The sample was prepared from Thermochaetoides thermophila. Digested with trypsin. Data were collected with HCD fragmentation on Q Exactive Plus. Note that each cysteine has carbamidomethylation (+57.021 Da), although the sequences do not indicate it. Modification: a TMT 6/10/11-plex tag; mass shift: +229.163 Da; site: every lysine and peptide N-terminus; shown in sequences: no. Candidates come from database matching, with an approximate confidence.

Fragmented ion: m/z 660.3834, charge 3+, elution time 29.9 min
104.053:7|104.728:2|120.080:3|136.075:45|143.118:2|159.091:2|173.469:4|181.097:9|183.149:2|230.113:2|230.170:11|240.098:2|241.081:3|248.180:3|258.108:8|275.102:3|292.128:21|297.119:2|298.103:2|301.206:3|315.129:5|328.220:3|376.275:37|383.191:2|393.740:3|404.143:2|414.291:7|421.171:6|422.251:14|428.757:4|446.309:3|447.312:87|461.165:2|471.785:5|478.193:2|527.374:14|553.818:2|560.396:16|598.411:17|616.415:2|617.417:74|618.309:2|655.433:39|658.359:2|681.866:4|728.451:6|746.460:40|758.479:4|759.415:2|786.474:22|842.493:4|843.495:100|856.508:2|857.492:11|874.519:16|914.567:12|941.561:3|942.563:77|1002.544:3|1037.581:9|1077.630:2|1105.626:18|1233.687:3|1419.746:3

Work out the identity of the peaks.
376.275 → y1 +K
447.312 → y2 +A
560.396 → y3 +I
617.417 → y4 +G
746.460 → y5 +E
874.519 → y6 +Q
1037.581 → y7 +Y
301.206 → b1 +A
414.291 → b2 +L
527.374 → b3 +L
598.411 → b4 +A
655.433 → b5 +G
786.474 → b6 +M
843.495 → b7 +G
942.563 → b8 +V
1105.626 → b9 +Y
1233.687 → b10 +Q
1419.746 → b12 +EG
728.451 → y5-H2O
856.508 → y6-H2O
857.492 → y6-NH3
428.757 → y6-H2O++
758.479 → a6
914.567 → a8
1077.630 → a9
230.113 → internal QE-CO
240.098 → internal QE-H2O
258.108 → internal QE
292.128 → internal YQ
297.119 → internal QEG-H2O
315.129 → internal QEG
421.171 → internal YQE
478.193 → internal YQEG
104.053 → imm(M)
136.075 → imm(Y)
230.170 → cleaved tag

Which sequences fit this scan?
ALLAGMGVYQEGIAK
Estimated probability: 0.99
Next best: -

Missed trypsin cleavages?
No.

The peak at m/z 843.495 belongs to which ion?
Peak m/z 843.495 -> b7: the first 7 residues (ALLAGMG), charge 1+.